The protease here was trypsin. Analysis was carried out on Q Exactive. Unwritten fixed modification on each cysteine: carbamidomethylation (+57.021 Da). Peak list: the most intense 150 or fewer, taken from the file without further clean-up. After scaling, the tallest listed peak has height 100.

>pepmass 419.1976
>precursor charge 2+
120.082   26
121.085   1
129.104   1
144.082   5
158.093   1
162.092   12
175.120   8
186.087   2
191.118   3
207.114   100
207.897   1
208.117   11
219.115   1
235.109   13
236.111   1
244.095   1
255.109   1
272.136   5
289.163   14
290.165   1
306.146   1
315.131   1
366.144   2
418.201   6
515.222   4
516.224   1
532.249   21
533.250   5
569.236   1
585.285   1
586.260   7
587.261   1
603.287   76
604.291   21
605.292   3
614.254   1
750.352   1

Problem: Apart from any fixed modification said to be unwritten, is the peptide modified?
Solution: No, nothing to report.

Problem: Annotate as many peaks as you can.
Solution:
mz,ion
120.082,imm. F
121.085,imm. F isotope
158.093,y1-17
175.120,y1
186.087,internal-AN
191.118,internal-FA-28
207.114,a2
208.117,a2 isotope
219.115,internal-FA
235.109,b2
236.111,b2 isotope
244.095,internal-NE
272.136,y2-17
289.163,y2
290.165,y2 isotope
306.146,b3
315.131,internal-ANE
515.222,y4-17
516.224,y4-17 isotope
532.249,y4
533.250,y4 isotope
586.260,y5-17
587.261,y5-17 isotope
603.287,y5
604.291,y5 isotope
605.292,y5 2nd isotope
750.352,y6

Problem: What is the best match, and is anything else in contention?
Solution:
  SFANENR [99%]

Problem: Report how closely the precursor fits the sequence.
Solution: The computed m/z is 419.1961; the error is therefore +3.5 ppm.

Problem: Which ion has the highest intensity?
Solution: m/z 207.114 is a2: the first 2 residues (SF), charge 1+, minus CO.

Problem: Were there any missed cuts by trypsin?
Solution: Zero missed sites.

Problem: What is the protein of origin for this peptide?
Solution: Monodehydroascorbate reductase, chloroplastic/mitochondrial (MDAR5, P92947), residues 55 to 61; the same sequence is also encoded elsewhere (other genes: 3).